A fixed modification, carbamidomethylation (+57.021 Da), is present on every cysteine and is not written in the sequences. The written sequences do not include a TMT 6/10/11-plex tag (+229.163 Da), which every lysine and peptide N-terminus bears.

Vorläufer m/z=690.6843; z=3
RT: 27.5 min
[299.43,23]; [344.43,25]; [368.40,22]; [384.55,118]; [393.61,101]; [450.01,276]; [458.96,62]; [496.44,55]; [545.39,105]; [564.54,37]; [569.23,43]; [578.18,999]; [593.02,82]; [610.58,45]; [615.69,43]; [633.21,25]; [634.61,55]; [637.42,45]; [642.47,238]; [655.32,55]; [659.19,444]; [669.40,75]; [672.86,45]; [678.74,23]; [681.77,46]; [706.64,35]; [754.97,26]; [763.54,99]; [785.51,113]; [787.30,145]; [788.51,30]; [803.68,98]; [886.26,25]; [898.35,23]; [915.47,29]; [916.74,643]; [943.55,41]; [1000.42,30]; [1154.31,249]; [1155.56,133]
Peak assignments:
545.39: y5
659.19: y6
787.30: y7
886.26: y8
943.55: y9
1000.42: y10
1154.31: y12
578.18: y12(2+)
634.61: y13(2+)
344.43: b1
916.74: b7
564.54: b10(2+)
593.02: b11(2+)
642.47: b12(2+)
706.64: b13(2+)
763.54: b14(2+)
785.51: b6-H2O
Top hit: NPSSSTLPGGGVQNPSADR
Confidence: firm, 99%
Other contenders: none close
Modifications: only the fixed ones
Molecular formula: C82[13C]4H141N26[15N]O32
Monoisotopic mass: 2069.0340 Da
Precursor mass error: -1.4 ppm
Cleavages seen: 9 of 18
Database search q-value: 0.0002
From protein: ADP-ribosylation factor-binding protein GGA2 (GGA2, Q9UJY4)
Location: 398-416
Order not shown by the fragments: P2-T6, P8-G9, P15-R19

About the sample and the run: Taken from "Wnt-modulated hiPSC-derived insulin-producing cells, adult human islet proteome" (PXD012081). The specimen is from Homo sapiens. The sample: run type: fraction series; material: hiPSC-derived pancreatic endocrine cells and adult pancreatic islets (mixed in TMT pool); extract: basic pH reversed-phase peptide fraction. enzyme=trypsin. Mass spectrometer Orbitrap Fusion, fragmentation CID. The fragment scans are low resolution (about ±0.5 m/z).